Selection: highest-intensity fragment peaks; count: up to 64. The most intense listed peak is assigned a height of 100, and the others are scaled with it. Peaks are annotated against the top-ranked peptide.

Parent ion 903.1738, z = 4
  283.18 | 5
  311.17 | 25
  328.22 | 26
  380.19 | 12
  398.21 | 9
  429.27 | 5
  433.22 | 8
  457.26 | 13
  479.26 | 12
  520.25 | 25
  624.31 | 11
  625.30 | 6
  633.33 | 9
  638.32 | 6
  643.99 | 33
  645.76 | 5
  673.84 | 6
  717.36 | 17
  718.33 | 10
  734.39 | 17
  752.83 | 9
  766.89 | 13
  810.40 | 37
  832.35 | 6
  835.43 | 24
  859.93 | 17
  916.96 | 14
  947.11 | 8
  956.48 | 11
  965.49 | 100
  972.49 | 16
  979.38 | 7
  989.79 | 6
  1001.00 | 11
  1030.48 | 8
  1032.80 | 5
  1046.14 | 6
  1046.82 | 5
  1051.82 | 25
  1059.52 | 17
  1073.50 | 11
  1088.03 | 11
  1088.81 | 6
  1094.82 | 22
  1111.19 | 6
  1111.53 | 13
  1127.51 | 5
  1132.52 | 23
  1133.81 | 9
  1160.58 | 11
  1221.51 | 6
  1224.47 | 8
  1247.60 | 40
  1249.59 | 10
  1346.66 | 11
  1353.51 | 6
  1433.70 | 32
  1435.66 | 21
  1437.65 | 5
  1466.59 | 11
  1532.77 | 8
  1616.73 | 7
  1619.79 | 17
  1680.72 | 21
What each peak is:
ion	m/z
internal-PNV	311.17
b3	328.22
internal-PNVS	398.21
a4	429.27
y5	433.22
b4	457.26
y6	520.25
y13²⁺	624.31
b11²⁺	625.30
y7	633.33
y20³⁺	643.99
y14²⁺	673.84
y15²⁺	717.36
b13²⁺	718.33
y8	734.39
y16²⁺	766.89
y17²⁺	810.40
b15-NH3²⁺	832.35
y9	835.43
y18²⁺	859.93
y19²⁺	916.96
y20-H2O²⁺	956.48
y20²⁺	965.49
y10	972.49
y29³⁺	989.79
y21²⁺	1001.00
b19-H2O²⁺	1030.48
y30³⁺	1032.80
y31³⁺	1051.82
y11	1059.52
y22²⁺	1088.03
y32³⁺	1094.82
b21²⁺	1132.52
y12	1160.58
y13	1247.60
b11	1249.59
y14	1346.66
y15	1433.70
b13	1435.66
y16	1532.77
b15-CH4SO	1616.73
y17	1619.79
b15	1680.72
Leading candidate: TLLEGEESRM(+15.99)SGEC(+71.04)APNVSVSVSTSHTTISGGGSR (prob. 0.90)
Modified residues: oxidation on M10 and propionamide on C14
Elemental formula: C144H241N45O59S2
Precursor error: -0.6 ppm
Cleavages seen: 23 of 34
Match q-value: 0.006
Protein match: Keratin, type II cytoskeletal 1 (KRT1, P04264)
Location: 484-518
Taxon: Homo sapiens
Observed mass: 3608.666 Da
Order taken from the database: T1-L3, E7-S11, G12-E13, G31-R35

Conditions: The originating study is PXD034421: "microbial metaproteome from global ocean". Sample origin: Escherichia coli. Conditions of this sample: material: seawater plankton. Enzyme: trypsin. The instrument in this experiment was Q Exactive.